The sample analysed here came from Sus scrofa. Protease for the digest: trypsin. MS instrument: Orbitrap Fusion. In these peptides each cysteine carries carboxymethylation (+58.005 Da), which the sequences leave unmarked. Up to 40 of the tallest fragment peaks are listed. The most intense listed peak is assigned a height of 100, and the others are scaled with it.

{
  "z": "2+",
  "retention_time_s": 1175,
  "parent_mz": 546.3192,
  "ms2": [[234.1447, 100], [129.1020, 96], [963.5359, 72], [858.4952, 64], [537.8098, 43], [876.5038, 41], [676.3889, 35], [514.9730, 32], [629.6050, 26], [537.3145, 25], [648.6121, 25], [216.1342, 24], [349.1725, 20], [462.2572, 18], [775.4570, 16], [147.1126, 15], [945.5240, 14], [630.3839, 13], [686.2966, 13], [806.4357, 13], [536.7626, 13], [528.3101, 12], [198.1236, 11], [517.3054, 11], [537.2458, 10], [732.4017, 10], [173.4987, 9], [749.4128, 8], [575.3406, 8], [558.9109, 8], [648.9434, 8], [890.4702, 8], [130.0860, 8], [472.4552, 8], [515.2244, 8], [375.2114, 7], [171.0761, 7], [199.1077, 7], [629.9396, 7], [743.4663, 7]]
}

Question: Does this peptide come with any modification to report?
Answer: The answer is no.

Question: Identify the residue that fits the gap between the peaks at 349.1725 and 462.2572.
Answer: The gap is 113.0847, which matches leucine or isoleucine (L/I), residue mass 113.0841.

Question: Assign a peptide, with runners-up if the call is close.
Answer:
- KSTVTIIDSK | near certain

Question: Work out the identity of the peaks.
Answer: 147.1126 (y1) | 234.1447 (y2) | 349.1725 (y3) | 462.2572 (y4) | 575.3406 (y5) | 676.3889 (y6) | 775.4570 (y7) | 876.5038 (y8) | 963.5359 (y9) | 216.1342 (b2) | 630.3839 (b6) | 743.4663 (b7) | 858.4952 (b8) | 945.5240 (b9) | 129.1020 (y1-H2O) | 130.0860 (y1-NH3) | 198.1236 (b2-H2O) | 199.1077 (b2-NH3) | 537.3145 (precursor-H2O++) | 537.8098 (precursor-NH3++)

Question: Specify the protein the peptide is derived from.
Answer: Titin (A0A480SN35), residues 8520 to 8529; the same sequence is also encoded elsewhere (other genes: 18).

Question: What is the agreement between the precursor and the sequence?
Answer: Theoretical m/z = 546.3190, thus error = +0.4 ppm.

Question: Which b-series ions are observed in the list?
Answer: b2, b6, b7, b8 and b9.